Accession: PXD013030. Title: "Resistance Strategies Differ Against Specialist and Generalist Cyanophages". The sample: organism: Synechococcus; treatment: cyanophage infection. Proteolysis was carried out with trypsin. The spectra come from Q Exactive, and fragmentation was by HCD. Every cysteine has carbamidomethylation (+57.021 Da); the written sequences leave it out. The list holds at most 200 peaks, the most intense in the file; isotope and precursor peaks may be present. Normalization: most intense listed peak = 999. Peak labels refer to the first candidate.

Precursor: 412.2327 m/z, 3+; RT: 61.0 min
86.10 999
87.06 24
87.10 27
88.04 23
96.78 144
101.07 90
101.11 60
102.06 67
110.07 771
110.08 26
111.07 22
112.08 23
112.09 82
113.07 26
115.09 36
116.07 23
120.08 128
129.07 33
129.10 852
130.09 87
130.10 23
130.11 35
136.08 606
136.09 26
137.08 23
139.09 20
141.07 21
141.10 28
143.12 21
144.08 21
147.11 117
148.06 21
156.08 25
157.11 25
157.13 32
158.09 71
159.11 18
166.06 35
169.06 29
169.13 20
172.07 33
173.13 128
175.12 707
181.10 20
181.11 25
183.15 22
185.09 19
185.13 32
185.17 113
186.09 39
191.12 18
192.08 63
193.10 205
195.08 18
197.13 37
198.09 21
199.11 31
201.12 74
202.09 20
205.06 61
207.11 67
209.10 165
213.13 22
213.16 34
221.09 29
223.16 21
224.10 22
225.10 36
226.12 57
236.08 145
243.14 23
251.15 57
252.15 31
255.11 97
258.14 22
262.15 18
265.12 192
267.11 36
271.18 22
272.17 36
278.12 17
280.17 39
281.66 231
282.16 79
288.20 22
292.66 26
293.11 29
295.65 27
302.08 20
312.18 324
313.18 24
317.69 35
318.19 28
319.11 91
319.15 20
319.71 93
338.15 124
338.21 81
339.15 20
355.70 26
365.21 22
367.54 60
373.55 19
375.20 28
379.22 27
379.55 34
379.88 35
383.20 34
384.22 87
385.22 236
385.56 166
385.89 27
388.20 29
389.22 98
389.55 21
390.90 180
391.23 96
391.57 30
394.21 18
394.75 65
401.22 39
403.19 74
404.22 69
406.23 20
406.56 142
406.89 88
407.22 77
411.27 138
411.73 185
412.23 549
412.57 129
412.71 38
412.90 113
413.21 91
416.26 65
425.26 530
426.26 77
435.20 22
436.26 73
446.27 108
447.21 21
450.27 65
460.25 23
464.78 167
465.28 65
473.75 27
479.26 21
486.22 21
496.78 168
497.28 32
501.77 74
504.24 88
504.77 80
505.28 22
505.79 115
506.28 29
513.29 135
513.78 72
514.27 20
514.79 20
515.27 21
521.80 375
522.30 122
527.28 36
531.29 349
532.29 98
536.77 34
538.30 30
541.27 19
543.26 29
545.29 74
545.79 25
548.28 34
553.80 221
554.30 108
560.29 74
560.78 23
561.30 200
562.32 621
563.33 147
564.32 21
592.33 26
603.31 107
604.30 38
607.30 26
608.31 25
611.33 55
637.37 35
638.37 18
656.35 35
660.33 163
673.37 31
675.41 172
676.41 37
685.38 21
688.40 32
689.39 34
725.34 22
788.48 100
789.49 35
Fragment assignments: 175.12: y1 | 312.18: y2 | 425.26: y3 | 213.13: y3++ | 562.32: y4 | 281.66: y4++ | 675.41: y5 | 338.21: y5++ | 788.48: y6 | 394.75: y6++ | 496.78: y8++ | 553.80: y9++ | 243.14: b2 | 447.21: b4 | 224.10: b4++ | 560.29: b5 | 673.37: b6 | 157.11: y1-H2O | 158.09: y1-NH3 | 464.78: y8-CH4SO++ | 521.80: y9-CH4SO++ | 226.12: b2-NH3 | 113.07: b2-H2O++ | 383.20: b4-CH4SO | 543.26: b5-NH3 | 656.35: b6-NH3 | 101.11: a1 | 272.17: a3 | 532.29: a5 | 390.90: precursor-CH4SO+++ | 406.23: precursor-H2O+++ | 406.56: precursor-NH3+++ | 412.23: precursor+++ | 144.08: int NG-CO | 172.07: int NG | 205.06: int GM(+15.99) | 223.16: int LH-CO | 251.15: int LH | 319.11: int NGM(+15.99) | 86.10: immonium L/I | 87.06: immonium N | 110.07: immonium H | 112.09: immonium R-NH3 | 87.10: immonium L/I M+1 | 111.07: immonium H M+1 | 282.16: y4++ M+1 | 313.18: y2 M+1 | 391.23: precursor-CH4SO+++ M+1 | 391.57: precursor-CH4SO+++ M+2 | 406.89: precursor-NH3+++ M+1 | 407.22: precursor-NH3+++ M+2 | 412.57: precursor+++ M+1 | 426.26: y3 M+1 | 465.28: y8-CH4SO++ M+1 | 497.28: y8++ M+1 | 522.30: y9-CH4SO++ M+1 | 554.30: y9++ M+1 | 563.33: y4 M+1 | 676.41: y5 M+1 | 789.49: y6 M+1
ID: KNGM(+15.99)LLHIHR [0.99]
Modifications: oxidation on M4
Elemental formula: C53H91N19O13S
Precursor error: -0.1 ppm
Bonds covered: 8 of 9
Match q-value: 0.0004